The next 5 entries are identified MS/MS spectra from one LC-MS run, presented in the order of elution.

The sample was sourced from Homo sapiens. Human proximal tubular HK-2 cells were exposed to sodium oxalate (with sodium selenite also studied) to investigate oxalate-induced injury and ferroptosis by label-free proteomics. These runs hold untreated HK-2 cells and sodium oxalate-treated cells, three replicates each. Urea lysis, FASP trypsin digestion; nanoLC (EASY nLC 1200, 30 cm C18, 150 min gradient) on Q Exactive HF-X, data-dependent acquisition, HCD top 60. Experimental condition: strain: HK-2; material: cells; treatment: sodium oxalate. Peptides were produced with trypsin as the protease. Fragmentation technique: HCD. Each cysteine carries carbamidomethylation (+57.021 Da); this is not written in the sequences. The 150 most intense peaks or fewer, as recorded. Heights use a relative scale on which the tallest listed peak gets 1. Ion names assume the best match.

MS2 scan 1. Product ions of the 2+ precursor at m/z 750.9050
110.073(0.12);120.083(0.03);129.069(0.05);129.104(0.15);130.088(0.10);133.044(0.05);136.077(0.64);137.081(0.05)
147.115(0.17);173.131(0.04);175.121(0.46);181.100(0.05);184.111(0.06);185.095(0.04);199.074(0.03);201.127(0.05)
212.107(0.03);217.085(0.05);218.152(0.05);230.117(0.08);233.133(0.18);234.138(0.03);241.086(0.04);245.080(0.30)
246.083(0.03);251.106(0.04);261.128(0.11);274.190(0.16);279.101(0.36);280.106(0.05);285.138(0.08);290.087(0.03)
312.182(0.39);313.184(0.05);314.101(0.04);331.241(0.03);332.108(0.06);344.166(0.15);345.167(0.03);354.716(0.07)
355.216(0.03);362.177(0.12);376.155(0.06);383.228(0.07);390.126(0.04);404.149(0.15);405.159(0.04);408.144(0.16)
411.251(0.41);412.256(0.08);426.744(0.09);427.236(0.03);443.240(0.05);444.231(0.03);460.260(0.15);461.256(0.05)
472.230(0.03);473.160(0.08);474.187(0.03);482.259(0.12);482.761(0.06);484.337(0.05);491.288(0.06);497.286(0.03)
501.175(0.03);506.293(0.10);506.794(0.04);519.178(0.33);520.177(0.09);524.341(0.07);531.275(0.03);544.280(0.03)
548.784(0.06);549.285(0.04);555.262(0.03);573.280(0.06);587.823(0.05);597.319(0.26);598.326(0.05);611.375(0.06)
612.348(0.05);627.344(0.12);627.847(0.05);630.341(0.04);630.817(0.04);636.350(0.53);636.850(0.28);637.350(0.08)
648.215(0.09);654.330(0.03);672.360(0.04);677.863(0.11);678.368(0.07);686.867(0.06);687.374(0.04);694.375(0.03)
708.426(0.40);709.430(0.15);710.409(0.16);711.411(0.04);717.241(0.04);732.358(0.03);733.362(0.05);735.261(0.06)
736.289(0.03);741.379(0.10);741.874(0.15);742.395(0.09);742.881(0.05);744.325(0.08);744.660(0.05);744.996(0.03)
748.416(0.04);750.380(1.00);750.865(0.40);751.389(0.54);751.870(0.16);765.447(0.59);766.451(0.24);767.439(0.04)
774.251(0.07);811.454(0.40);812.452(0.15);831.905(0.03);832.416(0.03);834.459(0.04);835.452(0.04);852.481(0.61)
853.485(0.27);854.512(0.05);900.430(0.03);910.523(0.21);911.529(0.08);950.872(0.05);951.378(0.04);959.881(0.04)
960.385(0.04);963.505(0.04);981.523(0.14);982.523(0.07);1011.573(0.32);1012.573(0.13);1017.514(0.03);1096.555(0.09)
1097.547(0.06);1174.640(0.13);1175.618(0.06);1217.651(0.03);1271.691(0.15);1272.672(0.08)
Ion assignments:
- 175.12: y_1
- 274.19: y_2
- 460.26: y_4
- 597.32: y_5
- 710.41: y_6
- 811.45: y_7
- 910.52: y_8
- 1011.57: y_9
- 506.29: y_9^2+
- 1174.64: y_10
- 587.82: y_10^2+
- 1271.69: y_11
- 636.35: y_11^2+
- 129.07: b_2
- 230.12: b_3
- 497.29: y_9-H2O^2+
- 627.34: y_11-H2O^2+
- 677.86: y_12-H2O^2+
- 212.11: b_3-H2O
- 472.23: b_5-H2O
- 573.28: b_6-H2O
- 742.40: precursor-NH3^2+
- 344.17: TPY-H2O internal
- 362.18: TPY internal
- 110.07: imm. H
- 136.08: imm. Y
- 137.08: imm. Y iso1
- 345.17: TPY-H2O internal iso1
- 506.79: y_9^2+ iso1
- 598.33: y_5 iso1
- 627.85: y_11-H2O^2+ iso1
- 636.85: y_11^2+ iso1
- 637.35: y_11^2+ iso2
- 678.37: y_12-H2O^2+ iso1
- 711.41: y_6 iso1
- 812.45: y_7 iso1
- 911.53: y_8 iso1
- 1012.57: y_9 iso1
Interpretation: AGTPYTVTLHGEVR
Estimated confidence: almost certain
Elemental formula: C66H105N19O21
Calculated mass: 1499.7732 Da
Precursor error: +14.8 ppm
Intensity explained: 33%
Backbone bonds with an ion: 11 of 13
Precursor neutral mass: 1499.795 Da

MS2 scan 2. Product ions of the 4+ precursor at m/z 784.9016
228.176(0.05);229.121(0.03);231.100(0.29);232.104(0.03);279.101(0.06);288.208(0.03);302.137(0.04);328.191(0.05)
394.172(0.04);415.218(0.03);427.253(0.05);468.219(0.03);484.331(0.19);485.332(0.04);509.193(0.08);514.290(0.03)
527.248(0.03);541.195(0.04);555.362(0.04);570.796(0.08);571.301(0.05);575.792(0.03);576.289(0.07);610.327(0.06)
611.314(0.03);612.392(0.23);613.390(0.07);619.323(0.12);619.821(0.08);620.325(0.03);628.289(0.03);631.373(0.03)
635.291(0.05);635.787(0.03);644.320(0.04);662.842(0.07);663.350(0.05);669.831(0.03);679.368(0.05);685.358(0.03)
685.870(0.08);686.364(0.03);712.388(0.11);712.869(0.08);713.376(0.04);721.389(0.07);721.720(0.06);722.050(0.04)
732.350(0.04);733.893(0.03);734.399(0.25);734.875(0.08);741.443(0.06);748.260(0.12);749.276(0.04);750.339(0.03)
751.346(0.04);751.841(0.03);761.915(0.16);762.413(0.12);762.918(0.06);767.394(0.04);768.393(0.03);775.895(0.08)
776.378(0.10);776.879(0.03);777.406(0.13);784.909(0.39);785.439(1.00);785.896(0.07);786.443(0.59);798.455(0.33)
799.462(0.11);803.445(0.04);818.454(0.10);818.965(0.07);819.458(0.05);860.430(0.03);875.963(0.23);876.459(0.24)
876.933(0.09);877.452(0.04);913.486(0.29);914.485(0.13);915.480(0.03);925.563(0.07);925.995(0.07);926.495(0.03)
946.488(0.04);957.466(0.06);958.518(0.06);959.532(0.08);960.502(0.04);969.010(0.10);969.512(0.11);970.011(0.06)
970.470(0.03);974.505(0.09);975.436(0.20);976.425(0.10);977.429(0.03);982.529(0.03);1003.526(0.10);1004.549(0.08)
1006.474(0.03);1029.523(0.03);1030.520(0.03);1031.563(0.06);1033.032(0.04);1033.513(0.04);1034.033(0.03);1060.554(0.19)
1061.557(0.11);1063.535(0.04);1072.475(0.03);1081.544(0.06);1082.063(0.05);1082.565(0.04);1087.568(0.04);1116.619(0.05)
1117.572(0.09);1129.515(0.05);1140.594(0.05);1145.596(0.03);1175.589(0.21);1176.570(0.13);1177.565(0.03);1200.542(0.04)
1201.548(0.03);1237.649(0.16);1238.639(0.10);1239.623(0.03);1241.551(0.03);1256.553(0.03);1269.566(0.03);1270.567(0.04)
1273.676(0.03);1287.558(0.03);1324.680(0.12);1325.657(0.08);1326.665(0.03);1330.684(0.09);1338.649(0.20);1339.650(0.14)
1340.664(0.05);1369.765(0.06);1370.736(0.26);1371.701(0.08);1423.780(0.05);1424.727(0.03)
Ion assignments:
- 576.29: y_5
- 776.38: y_7
- 946.49: y_9
- 1003.53: y_10
- 1140.59: y_11
- 570.80: y_11^2+
- 1237.65: y_12
- 619.32: y_12^2+
- 1324.68: y_13
- 662.84: y_13^2+
- 712.39: y_14^2+
- 761.92: y_15^2+
- 818.45: y_16^2+
- 875.96: y_17^2+
- 969.01: y_19^2+
- 1004.55: y_20^2+
- 1033.03: y_21^2+
- 1081.54: y_22^2+
- 721.39: y_22^3+
- 970.47: y_29^3+
- 228.18: b_2
- 975.44: b_9
- 1072.48: b_10
- 1129.52: b_11
- 1200.54: b_12
- 1287.56: b_13
- 751.35: b_15^2+
- 610.33: y_12-H2O^2+
- 960.50: y_19-NH3^2+
- 1269.57: b_13-H2O
- 1270.57: b_13-NH3
- 635.29: b_13-H2O^2+
- 302.14: SVD internal
- 328.19: VDI internal
- 527.25: PGASVD internal
- 571.30: y_11^2+ iso1
- 619.82: y_12^2+ iso1
- 620.33: y_12^2+ iso2
- 635.79: b_13-H2O^2+ iso1
- 721.72: y_22^3+ iso1
- 722.05: y_22^3+ iso2
- 762.41: y_15^2+ iso1
- 762.92: y_15^2+ iso2
- 876.46: y_17^2+ iso1
- 969.51: y_19^2+ iso1
- 970.01: y_19^2+ iso2
- 1201.55: b_12 iso1
Interpretation: VKPSNSSCDPGASVDIVVSPHGGLTVSAQDR
Estimated confidence: highly likely
Elemental formula: C130H214N40O48S
Calculated mass: 3135.5255 Da
Precursor error: +16.5 ppm
Intensity explained: 28%
Backbone bonds with an ion: 17 of 30
Precursor neutral mass: 3135.577 Da

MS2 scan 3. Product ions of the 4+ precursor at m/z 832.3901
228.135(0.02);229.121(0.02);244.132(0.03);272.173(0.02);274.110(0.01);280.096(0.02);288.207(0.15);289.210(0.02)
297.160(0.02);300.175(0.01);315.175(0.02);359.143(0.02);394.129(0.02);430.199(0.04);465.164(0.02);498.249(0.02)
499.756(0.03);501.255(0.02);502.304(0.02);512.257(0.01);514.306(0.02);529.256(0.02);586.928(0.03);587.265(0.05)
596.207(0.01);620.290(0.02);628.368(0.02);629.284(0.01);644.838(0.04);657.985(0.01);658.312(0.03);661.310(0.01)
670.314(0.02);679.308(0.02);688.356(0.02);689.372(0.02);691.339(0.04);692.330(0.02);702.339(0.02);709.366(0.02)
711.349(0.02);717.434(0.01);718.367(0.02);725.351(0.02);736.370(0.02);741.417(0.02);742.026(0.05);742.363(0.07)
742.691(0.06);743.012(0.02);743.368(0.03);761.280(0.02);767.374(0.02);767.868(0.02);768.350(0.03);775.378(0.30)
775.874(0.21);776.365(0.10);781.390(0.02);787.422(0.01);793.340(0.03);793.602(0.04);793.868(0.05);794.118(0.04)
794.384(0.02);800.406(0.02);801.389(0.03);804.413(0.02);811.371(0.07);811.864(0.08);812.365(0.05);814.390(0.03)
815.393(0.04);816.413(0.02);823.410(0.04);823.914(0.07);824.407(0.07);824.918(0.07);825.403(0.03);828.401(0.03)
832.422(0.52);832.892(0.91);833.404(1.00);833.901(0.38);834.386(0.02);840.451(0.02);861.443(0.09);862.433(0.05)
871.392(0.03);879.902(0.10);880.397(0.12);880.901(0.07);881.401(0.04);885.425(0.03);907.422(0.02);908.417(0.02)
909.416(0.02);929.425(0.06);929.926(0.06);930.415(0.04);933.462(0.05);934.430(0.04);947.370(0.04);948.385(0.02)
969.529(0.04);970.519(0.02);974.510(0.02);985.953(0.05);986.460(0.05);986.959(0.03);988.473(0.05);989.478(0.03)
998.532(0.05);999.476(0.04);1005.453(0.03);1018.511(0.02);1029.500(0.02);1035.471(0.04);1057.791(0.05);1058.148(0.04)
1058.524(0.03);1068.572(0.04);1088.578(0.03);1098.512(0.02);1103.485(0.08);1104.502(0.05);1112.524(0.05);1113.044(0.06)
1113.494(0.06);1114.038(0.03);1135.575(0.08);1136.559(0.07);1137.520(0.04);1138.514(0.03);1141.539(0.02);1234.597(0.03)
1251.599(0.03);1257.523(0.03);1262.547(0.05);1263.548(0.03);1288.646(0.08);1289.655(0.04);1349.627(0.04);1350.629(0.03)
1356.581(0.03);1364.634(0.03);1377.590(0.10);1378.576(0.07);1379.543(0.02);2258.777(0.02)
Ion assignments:
- 288.21: y_2
- 691.34: y_5
- 804.41: y_6
- 861.44: y_7
- 499.76: y_8^2+
- 811.37: y_13^2+
- 879.90: y_14^2+
- 586.93: y_14^3+
- 929.43: y_15^2+
- 985.95: y_16^2+
- 1112.52: y_19^2+
- 742.03: y_19^3+
- 244.13: b_3
- 430.20: b_5
- 1257.52: b_13
- 1356.58: b_14
- 679.31: y_11-NH3^2+
- 871.39: y_14-NH3^2+
- 297.16: b_4-H2O
- 776.37: b_16-NH3^2+
- 1098.51: b_21-H2O^2+
- 289.21: y_2 iso1
- 587.27: y_14^3+ iso1
- 742.36: y_19^3+ iso1
- 880.40: y_14^2+ iso1
- 880.90: y_14^2+ iso2
- 881.40: y_14^2+ iso3
- 929.93: y_15^2+ iso1
- 986.46: y_16^2+ iso1
- 986.96: y_16^2+ iso2
Interpretation: GVSADDEAKDDPGVLVHSCNFDHGLCGWIR
Estimated confidence: highly likely
Elemental formula: C141H212N42O48S2
Calculated mass: 3325.4881 Da
Precursor error: +13.0 ppm
Intensity explained: 18%
Backbone bonds with an ion: 13 of 29
Precursor neutral mass: 3325.531 Da

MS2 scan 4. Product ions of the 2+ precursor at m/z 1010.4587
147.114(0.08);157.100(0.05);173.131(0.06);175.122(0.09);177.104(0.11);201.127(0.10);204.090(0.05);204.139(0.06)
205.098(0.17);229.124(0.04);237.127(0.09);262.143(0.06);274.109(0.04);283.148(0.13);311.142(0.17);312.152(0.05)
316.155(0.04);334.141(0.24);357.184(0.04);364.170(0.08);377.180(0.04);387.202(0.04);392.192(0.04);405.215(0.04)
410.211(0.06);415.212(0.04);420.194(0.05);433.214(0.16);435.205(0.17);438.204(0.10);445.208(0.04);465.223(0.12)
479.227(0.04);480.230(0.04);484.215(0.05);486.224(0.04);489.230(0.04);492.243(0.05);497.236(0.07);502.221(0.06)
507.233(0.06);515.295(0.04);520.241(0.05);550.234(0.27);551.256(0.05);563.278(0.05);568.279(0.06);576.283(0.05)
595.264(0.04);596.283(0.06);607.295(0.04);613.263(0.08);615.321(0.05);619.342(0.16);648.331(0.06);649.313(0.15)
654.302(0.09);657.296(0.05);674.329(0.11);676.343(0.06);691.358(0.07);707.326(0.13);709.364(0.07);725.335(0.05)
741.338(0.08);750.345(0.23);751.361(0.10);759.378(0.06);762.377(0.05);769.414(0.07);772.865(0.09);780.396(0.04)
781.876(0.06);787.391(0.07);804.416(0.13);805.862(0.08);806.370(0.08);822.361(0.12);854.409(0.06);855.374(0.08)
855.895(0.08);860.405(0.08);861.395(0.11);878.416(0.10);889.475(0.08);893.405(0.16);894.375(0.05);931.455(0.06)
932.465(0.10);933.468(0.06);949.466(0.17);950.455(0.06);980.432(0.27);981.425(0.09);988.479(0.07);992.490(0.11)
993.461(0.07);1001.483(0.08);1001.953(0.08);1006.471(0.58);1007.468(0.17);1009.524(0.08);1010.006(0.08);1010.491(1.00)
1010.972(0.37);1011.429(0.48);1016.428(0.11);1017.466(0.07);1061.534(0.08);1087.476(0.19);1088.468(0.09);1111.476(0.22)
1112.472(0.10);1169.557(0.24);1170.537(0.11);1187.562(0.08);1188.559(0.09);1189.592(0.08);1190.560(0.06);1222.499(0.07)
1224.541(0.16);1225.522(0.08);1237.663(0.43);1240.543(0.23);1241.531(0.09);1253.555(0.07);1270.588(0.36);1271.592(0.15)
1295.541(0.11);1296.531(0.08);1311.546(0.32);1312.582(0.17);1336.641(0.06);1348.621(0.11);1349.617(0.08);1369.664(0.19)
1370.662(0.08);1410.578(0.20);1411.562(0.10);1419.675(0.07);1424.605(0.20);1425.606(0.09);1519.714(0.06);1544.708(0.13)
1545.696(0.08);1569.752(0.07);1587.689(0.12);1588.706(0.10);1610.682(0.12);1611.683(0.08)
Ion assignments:
- 147.11: y_1
- 204.14: y_2
- 364.17: y_3
- 465.22: y_4
- 707.33: y_6
- 822.36: y_7
- 893.41: y_8
- 980.43: y_9
- 1111.48: y_10
- 1311.55: y_12
- 1424.61: y_13
- 1587.69: y_14
- 205.10: b_2
- 334.14: b_3
- 433.21: b_4
- 596.28: b_5
- 709.36: b_6
- 780.40: b_7
- 1222.50: y_11-H2O
- 691.36: b_6-H2O
- 762.38: b_7-H2O
- 1295.54: b_12-H2O
- 1410.58: b_13-NH3
- 177.10: a_2
- 405.22: a_4
- 1001.95: precursor-NH3^2+
- 1112.47: y_10 iso1
- 1425.61: y_13 iso1
Interpretation: GFEVYLAEMSADNQTCGK
Estimated confidence: highly likely
Elemental formula: C85H130N22O31S2
Calculated mass: 2018.8714 Da
Precursor error: +15.6 ppm
Intensity explained: 21%
Backbone bonds with an ion: 15 of 17
Precursor neutral mass: 2018.903 Da

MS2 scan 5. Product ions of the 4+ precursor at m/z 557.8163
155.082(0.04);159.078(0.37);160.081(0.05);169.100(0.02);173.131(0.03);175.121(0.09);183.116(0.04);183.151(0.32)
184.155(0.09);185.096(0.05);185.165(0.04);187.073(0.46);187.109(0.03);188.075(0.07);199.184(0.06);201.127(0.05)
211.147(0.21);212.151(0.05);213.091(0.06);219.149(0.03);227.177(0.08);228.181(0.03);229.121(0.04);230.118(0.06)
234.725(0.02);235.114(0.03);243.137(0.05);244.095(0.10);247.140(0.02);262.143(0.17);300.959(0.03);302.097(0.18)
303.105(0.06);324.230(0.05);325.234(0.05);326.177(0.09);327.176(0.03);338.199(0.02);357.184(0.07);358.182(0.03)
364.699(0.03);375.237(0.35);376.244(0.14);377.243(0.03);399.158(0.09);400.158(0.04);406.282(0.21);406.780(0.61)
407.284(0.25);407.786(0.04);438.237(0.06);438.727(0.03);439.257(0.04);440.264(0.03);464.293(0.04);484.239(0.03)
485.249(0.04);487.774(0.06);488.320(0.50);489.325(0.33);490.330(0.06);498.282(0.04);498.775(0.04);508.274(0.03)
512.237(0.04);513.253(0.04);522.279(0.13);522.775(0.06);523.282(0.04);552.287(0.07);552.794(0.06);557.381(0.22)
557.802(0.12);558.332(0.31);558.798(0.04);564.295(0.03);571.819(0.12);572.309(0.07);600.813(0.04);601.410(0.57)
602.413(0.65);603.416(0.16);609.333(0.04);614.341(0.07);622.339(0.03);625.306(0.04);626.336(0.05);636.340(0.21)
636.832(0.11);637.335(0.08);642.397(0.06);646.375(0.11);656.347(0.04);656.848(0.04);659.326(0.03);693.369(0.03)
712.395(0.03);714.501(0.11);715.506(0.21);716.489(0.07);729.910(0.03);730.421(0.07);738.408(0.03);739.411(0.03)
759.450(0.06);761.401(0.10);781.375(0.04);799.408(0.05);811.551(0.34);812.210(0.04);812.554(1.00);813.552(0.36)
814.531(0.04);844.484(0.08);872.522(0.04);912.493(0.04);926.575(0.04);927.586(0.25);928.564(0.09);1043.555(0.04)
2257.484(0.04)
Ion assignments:
- 262.14: y_2
- 488.32: y_4
- 601.41: y_5
- 844.48: y_7
- 169.10: b_2
- 1043.56: b_9
- 522.28: b_9^2+
- 571.82: b_10^2+
- 636.34: b_11^2+
- 326.18: b_6-NH3^2+
- 489.33: y_4 iso1
- 490.33: y_4 iso2
Interpretation: APHKPHEVFVELNELLLDK
Estimated confidence: highly likely
Elemental formula: C103H162N26O29
Calculated mass: 2227.2001 Da
Precursor error: +16.1 ppm
Intensity explained: 17%
Backbone bonds with an ion: 8 of 18
Precursor neutral mass: 2227.236 Da
Likely co-fragmented peptide: DADPILISLR, charge 2, m/z 556.83; its peaks: y_1 175.12, b_2 187.07, y_3 375.24, b_4 399.16, y_6 714.50, b_7 738.41, y_7 811.55, y_8 926.58